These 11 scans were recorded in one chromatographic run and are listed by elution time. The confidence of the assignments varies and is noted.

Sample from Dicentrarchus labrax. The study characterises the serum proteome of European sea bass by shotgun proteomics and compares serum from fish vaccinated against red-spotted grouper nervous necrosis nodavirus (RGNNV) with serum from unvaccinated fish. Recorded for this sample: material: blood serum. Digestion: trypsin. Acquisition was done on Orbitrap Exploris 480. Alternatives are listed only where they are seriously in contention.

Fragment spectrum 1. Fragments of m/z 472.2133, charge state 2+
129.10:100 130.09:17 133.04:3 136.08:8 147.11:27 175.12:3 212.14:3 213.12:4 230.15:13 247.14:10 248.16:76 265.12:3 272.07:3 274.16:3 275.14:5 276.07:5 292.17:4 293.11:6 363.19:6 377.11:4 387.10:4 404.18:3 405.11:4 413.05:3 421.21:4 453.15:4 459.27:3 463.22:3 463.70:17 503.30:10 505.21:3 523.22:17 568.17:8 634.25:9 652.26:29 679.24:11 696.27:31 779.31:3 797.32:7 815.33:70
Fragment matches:
- 129.10: y1-H2O+
- 130.09: y1-NH3+
- 133.04: imm C(cam)
- 136.08: imm Y
- 147.11: y1+
- 230.15: y2-H2O+
- 248.16: y2+
- 265.12: int(YE-CO)
- 274.16: b2-H2O+
- 275.14: b2-NH3+
- 276.07: int(C(cam)D)
- 292.17: b2+
- 293.11: int(YE)
- 363.19: y3+
- 377.11: int(C(cam)DT)
- 387.10: int(EC(cam)D-H2O)
- 404.18: b3-NH3+
- 405.11: int(EC(cam)D)
- 421.21: b3+
- 453.15: int(YEC(cam))
- 463.70: parent-NH3++
- 505.21: y4-H2O+
- 523.22: y4+
- 568.17: int(YEC(cam)D)
- 634.25: y5-H2O+
- 652.26: y5+
- 679.24: b5-NH3+
- 696.27: b5+
- 779.31: b6-H2O+
- 797.32: b6+
- 815.33: y6+
Possible peptides:
1) KYEC(cam)DTK (99%)

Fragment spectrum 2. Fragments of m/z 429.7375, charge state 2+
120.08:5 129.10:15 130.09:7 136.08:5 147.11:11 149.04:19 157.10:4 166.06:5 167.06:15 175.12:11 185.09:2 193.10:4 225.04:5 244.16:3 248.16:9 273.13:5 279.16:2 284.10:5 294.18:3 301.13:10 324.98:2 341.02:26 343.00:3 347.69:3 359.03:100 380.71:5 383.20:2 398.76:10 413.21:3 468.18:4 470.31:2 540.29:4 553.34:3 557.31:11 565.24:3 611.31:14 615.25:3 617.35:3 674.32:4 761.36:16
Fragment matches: no ion series assigned
Possible peptides: no reliable match

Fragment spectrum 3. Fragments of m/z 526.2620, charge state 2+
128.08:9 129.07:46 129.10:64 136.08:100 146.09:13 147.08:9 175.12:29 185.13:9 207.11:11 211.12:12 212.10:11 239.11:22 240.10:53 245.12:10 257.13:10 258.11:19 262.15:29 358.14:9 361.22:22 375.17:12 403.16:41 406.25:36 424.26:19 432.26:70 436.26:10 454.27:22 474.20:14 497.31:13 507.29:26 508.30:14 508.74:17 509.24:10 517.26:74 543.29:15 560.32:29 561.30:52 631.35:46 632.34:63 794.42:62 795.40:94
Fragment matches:
- 136.08: imm Y
- 175.12: y1+
- 239.11: b2-H2O+
- 240.10: b2-NH3+
- 245.12: y2-NH3+
- 257.13: b2+
- 262.15: y2+
- 361.22: y3+
- 403.16: b3-NH3+
- 432.26: y4+
- 474.20: b4-NH3+
- 517.26: parent-H2O++
- 543.29: y5-H2O+
- 561.30: y5+
- 632.34: y6+
- 795.40: y7+
Possible peptides:
1) QQYAQ(deam)AVSR (60%)
2) Q(deam)QYAQAVSR (30%)
3) QQ(deam)YAQAVSR (5%)

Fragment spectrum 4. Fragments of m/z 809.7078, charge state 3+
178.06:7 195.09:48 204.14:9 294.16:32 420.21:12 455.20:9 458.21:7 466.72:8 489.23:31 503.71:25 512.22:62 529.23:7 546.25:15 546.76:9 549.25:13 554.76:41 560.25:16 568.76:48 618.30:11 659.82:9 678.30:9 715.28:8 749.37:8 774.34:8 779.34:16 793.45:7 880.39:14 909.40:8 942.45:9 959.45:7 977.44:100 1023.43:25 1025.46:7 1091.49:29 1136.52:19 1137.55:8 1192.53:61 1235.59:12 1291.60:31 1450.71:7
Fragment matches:
- 195.09: b2+
- 204.14: y2+
- 294.16: b3+
- 420.21: y4+
- 455.20: b8++
- 489.23: y9++
- 503.71: b9-NH3++
- 512.22: b9++
- 546.25: y10++
- 549.25: y5+
- 560.25: b10-NH3++
- 568.76: b10++
- 618.30: b11++
- 659.82: b12-H2O++
- 678.30: y6+
- 749.37: b7+
- 779.34: y7+
- 880.39: y8+
- 909.40: b8+
- 977.44: y9+
- 1023.43: b9+
- 1091.49: y10+
- 1136.52: b10+
- 1192.53: y11+
- 1235.59: b11+
- 1291.60: y12+
Possible peptides:
1) GHVKPDDC(cam)NLVTNPTTEESEGK (75%)

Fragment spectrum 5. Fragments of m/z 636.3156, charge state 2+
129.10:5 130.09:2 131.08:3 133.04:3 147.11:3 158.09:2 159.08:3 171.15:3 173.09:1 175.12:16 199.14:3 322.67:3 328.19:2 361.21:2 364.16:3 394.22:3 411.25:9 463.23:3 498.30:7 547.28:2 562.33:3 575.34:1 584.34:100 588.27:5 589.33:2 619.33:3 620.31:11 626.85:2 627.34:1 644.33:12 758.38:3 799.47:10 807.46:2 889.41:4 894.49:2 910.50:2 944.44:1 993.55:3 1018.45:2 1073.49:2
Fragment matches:
- 158.09: y1-NH3+
- 171.15: a2+
- 175.12: y1+
- 199.14: b2+
- 328.19: b3+
- 588.27: y5+
- 944.44: y8+
- 1073.49: y9+
Possible peptides:
1) VVELQDPNSN(deam)R (35%)
2) VVELQDPN(deam)SNR (5%)

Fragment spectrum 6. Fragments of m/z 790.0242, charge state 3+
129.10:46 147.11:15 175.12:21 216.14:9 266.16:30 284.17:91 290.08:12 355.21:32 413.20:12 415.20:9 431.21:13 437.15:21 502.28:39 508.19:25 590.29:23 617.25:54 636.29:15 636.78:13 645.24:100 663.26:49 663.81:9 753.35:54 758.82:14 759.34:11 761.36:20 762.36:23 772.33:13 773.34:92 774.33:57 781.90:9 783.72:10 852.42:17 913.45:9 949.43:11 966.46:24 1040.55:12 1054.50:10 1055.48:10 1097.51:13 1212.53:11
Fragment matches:
- 175.12: y1+
- 216.14: b2+
- 590.29: y5+
- 636.29: b11++
- 753.35: y6+
- 758.82: b13++
- 852.42: y7+
- 913.45: b8+
- 949.43: y8-NH3+
- 966.46: y8+
- 1097.51: y9+
- 1212.53: y10+
Possible peptides:
1) SKVNEHAFN(deam)QDMNVYNTAER (45%)
2) SKVNEHAFNQ(deam)DMNVYNTAER (25%)
3) SKVN(deam)EHAFNQDMNVYNTAER (15%)

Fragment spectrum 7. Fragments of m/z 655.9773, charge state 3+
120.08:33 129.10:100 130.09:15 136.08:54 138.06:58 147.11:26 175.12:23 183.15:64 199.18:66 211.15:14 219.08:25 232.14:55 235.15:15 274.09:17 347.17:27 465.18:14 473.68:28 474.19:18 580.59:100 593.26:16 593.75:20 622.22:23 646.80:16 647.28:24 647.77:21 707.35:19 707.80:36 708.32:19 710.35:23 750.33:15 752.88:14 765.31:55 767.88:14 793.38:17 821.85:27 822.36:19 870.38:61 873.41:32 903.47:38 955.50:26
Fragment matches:
- 120.08: imm F
- 175.12: y1+
- 199.18: a2+
- 232.14: y2+
- 347.17: y3+
- 580.59: y14+++
- 622.22: y5+
- 707.80: y11++
- 765.31: y12++
- 821.85: y13++
- 870.38: y14++
- 955.50: b8+
Possible peptides:
1) LLPIDC(cam)KDNFKC(cam)DN(deam)GR (99%)

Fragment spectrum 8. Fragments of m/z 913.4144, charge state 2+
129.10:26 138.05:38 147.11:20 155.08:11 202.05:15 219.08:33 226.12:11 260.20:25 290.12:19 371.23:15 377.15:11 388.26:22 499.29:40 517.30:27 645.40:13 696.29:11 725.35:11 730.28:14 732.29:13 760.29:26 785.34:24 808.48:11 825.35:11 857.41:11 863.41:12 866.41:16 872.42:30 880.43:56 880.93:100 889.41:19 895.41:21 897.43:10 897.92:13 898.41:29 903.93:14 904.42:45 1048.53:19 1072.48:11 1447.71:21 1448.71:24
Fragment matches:
- 129.10: y1-H2O+
- 147.11: y1+
- 155.08: b2-CH4SO+
- 219.08: b2+
- 226.12: b3-CH4SO+
- 260.20: y2+
- 290.12: b3+
- 371.23: y3-NH3+
- 377.15: b4+
- 388.26: y3+
- 499.29: y4-H2O+
- 517.30: y4+
- 645.40: y5+
- 725.35: y11++
- 904.42: parent-H2O++
- 1072.48: y8-H2O+
Possible peptides:
1) AM(ox)ASPYVEEYKEQLK, carrying an aluminium ion in place of three protons (+23.958 Da) at an undetermined site (90%)

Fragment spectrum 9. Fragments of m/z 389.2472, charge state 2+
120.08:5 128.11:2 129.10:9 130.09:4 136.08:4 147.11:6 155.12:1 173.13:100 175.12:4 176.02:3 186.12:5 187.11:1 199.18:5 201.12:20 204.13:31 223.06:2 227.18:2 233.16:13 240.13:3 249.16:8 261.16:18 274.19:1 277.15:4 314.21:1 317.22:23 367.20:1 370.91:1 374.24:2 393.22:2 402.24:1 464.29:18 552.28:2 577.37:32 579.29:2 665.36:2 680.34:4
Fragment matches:
- 120.08: imm F
- 129.10: y1-H2O+
- 130.09: y1-NH3+
- 147.11: y1+
- 173.13: a2+
- 186.12: y2-H2O+
- 187.11: y2-NH3+
- 199.18: int(LL-CO)
- 201.12: b2+
- 204.13: y2+
- 227.18: int(LL)
- 233.16: int(LF-CO)
- 261.16: int(LF)
- 314.21: b3+
- 317.22: y3+
- 374.24: int(LLF)
- 464.29: y4+
- 577.37: y5+
Possible peptides:
1) SLLFIGK (98%)

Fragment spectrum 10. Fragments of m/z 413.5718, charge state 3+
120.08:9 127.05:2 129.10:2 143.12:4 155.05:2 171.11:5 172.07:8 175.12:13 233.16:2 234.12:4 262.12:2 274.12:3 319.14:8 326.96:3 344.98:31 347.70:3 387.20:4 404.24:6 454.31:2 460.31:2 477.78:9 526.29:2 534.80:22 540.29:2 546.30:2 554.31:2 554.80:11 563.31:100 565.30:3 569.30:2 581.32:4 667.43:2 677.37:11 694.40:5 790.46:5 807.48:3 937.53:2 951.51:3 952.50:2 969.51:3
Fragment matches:
- 120.08: imm F
- 143.12: a2+
- 171.11: b2+
- 172.07: int(GN)
- 175.12: y1+
- 262.12: int(NF)
- 319.14: int(GNF)
- 347.70: y5++
- 404.24: y6++
- 477.78: y7++
- 526.29: y8-NH3++
- 534.80: y8++
- 554.31: y9-H2O++
- 554.80: y9-NH3++
- 563.31: y9++
- 581.32: y4+
- 677.37: y5-NH3+
- 694.40: y5+
- 790.46: y6-NH3+
- 807.48: y6+
- 937.53: y7-NH3+
Possible peptides:
1) IGNFLLSYRR (99%)

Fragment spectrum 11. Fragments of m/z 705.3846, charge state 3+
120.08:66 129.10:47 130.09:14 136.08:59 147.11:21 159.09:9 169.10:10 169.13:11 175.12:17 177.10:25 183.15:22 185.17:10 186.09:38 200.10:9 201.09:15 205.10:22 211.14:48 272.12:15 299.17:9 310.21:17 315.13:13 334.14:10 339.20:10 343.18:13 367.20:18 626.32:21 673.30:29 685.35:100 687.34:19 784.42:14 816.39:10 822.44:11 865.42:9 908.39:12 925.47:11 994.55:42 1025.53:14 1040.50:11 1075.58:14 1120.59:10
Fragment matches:
- 175.12: y1+
- 186.09: b2+
- 299.17: b3+
- 310.21: int(VPL)
- 343.18: y6++
- 626.32: int(PAIQTD)
- 685.35: y6+
- 784.42: y7+
- 994.55: y9+
Possible peptides:
1) ANIPAIQTDPVPLVPVC(cam)PGR (90%)